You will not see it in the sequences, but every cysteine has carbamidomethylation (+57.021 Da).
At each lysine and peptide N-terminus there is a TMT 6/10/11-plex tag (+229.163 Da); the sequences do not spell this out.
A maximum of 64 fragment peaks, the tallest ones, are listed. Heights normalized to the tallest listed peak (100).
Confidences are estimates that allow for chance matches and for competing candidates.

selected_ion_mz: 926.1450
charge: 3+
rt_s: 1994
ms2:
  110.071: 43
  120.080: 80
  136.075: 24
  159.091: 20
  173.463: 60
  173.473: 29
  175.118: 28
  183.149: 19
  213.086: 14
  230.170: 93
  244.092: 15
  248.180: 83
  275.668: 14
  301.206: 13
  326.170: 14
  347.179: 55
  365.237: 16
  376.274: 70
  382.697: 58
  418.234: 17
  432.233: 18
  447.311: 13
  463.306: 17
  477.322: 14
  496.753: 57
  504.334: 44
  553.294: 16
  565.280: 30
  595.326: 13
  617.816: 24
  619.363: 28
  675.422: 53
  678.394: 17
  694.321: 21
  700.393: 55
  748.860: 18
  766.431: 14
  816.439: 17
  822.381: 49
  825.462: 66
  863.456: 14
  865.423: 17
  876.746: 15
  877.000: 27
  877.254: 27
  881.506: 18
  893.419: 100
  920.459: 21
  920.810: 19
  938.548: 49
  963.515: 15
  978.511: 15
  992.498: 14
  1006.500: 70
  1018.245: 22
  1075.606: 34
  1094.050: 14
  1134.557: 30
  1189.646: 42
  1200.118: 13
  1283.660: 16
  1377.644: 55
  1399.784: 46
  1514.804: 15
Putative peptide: YGDEQALQQDPINHLFQLYVR (confidence 99%)
Calculated monoisotopic mass: 2775.4183 Da | Error: -1.9 ppm | Share of listed intensity explained: 53% | Bond coverage: 15 of 20
Fragment matches:
b(6)	893.42
intact tag	230.17
F immonium	120.08
b(7)	1006.50
y(6)	825.46
y(11)^2	700.39
b(10)	1377.64
b(5)	822.38
y(7)	938.55
y(11)	1399.78
H immonium	110.07
y(9)	1189.65
y(8)	1075.61
b(3)	565.28
b(8)	1134.56
y(1)	175.12
Y immonium	136.08
b(4)	694.32
prec-NH3^3	920.46
a(6)	865.42
y(5)	678.39
a(1)	365.24
internal QD	244.09
a(7)	978.51
y(12)	1514.80
y(4)^2	275.67
internal DP	213.09
internal DPI	326.17
y(9)^2	595.33

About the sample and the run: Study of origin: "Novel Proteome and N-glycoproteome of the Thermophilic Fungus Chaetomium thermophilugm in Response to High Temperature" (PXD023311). The sample was taken from Thermochaetoides thermophila. Recorded for this sample: strain: CGMCC 3.17990; material: mycelium; medium: CCM medium; time: 3 days growth; temperature: 30, 50 and 55 °C mixed in one TMT set; fraction: 18. The protein sample was treated with trypsin for digestion. Peptides were fragmented with HCD and the spectra were recorded on Q Exactive Plus.